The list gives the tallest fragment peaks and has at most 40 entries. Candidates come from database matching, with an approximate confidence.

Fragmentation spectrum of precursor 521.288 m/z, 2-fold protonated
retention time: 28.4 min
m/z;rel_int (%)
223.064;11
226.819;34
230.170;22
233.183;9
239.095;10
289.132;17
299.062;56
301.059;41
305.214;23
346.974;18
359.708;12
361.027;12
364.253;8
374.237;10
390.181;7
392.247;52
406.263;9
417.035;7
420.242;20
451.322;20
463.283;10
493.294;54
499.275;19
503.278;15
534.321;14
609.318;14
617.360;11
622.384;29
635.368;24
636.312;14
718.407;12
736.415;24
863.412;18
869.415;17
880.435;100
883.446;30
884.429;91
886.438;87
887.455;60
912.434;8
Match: [TMTpro]-TGATTMR, probability 90%
Modified residues: a TMTpro tag on the N-terminus
Theoretical neutral mass: 1040.5609 Da
Intensity explained: 16%
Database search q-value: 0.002
Precursor neutral mass: 1040.561 Da
Marked peaks: {"289.13": "y2-NH3", "305.21": "intact tag", "390.18": "y3-NH3", "406.26": "b1", "463.28": "b2", "534.32": "b3", "617.36": "b4-H2O", "635.37": "b4", "636.31": "y6", "718.41": "b5-H2O", "736.42": "b5"}

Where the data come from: Digestion protease: trypsin. Instrument = Orbitrap Fusion Lumos.